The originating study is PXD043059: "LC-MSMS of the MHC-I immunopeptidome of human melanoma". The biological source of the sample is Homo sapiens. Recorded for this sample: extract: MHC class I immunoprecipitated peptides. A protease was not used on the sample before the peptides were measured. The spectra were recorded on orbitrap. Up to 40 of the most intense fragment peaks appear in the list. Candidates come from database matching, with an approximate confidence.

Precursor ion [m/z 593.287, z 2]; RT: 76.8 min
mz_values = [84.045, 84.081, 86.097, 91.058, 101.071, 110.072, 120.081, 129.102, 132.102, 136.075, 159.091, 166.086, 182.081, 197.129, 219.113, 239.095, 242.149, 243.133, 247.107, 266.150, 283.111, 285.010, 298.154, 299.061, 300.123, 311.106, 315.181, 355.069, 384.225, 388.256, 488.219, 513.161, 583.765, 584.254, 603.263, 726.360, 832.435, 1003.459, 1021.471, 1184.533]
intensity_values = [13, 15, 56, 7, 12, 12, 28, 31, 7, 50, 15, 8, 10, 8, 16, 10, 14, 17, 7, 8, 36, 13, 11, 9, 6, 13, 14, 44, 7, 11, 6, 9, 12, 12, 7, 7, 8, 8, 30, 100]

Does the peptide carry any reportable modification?
Yes (oxidation on M1).

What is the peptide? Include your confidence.
- M(+15.99)YSDVWKQL	99%

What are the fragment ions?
{"Imm-L/I": 86.097, "Imm-Y": 136.075, "a2": 283.111, "y2-NH3": 243.133, "Imm-W": 159.091, "Imm-K-NH3": 84.081, "y2-H2O": 242.149, "b2": 311.106, "Imm-Q-NH3": 84.045, "Imm-Q": 101.071, "y3": 388.256, "b4": 513.161, "y1": 132.102, "b2-CH4SO": 247.107}

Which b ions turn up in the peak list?
b2 and b4.

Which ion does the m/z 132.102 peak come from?
m/z 132.102 = y1; the last residue (L), charge 1+.

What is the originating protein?
RUN and FYVE domain-containing protein 1 (RUFY1, Q96T51), residues 399 to 407.

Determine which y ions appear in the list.
y1 and y3.